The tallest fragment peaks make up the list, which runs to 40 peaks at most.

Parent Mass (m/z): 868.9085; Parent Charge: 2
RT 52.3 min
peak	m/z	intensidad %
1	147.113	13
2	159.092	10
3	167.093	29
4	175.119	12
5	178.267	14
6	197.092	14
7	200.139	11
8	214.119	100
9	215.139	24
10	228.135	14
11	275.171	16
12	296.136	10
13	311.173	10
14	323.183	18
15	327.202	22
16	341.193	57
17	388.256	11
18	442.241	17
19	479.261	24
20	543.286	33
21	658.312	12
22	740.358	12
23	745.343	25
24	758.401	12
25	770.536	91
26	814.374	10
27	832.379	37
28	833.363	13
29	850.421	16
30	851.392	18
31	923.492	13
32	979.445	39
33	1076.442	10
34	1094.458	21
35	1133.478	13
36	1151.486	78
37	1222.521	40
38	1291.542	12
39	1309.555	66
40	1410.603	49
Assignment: VNLTSAGDFSSDTTH[+57.0215]K (confidence 90%)
Modified residues: carbamidomethylation on H15 | Molecular formula: C72H113N21O29 | Monoisotopic mass: 1735.8013 Da | Error: +0.7 ppm | Matched intensity: 72% | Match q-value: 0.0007 | Protein match: Protein FAM154B (g.17427, A0A1B6FNK7) | Protein positions: 83-98 | Observed mass: 1735.802 Da | Residues whose order the peaks leave open: V1-N2
Peak assignments: y1 at 147.113; b2-NH3 at 197.092; int NL-CO at 200.139; b2 at 214.119; int LT at 215.139; int NL at 228.135; int TH[+57.0215] at 296.136; y2-H2O at 323.183; b3 at 327.202; y2 at 341.193; y3 at 442.241; y4 at 543.286; y5 at 658.312; b8-H2O at 740.358; y6 at 745.343; y7-H2O at 814.374; y7 at 832.379; y8 at 979.445; y9-H2O at 1076.442; y9 at 1094.458; y10-H2O at 1133.478; y10 at 1151.486; y11 at 1222.521; y12-H2O at 1291.542; y12 at 1309.555; y13 at 1410.603

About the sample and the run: Proteolysis was carried out with trypsin. What were the spectra measured on? Orbitrap Fusion Lumos.